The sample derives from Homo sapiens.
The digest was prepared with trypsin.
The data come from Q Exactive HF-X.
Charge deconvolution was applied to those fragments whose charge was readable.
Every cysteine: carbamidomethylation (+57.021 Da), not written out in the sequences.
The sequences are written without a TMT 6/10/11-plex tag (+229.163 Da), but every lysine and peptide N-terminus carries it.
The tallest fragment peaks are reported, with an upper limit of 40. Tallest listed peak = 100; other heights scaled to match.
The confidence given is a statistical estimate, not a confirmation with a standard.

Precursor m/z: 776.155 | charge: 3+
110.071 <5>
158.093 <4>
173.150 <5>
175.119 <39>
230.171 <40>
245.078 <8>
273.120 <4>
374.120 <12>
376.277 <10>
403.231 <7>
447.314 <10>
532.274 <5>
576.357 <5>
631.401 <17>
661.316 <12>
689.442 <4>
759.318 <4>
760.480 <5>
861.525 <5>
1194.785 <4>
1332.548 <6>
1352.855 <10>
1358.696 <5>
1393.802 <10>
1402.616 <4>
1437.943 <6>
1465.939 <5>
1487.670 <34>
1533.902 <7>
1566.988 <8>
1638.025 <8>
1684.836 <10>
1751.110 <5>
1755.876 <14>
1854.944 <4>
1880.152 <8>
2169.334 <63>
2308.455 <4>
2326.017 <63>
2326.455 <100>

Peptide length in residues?
Length: 13 residues.

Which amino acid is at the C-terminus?
Residue: lysine (K).

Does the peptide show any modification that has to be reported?
Negative.

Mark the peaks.
376.277 -> y1, 447.314 -> y2, 576.357 -> y3, 689.442 -> y4, 760.480 -> y5, 861.525 -> y6, 1194.785 -> b4, 1352.855 -> b6, 1465.939 -> b7, 1566.988 -> b8, 1638.025 -> b9, 1751.110 -> b10, 1880.152 -> b11, 1437.943 -> a7, 2326.455 -> precursor, 230.171 -> intact tag

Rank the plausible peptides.
1. SKYKASITALEAK	99%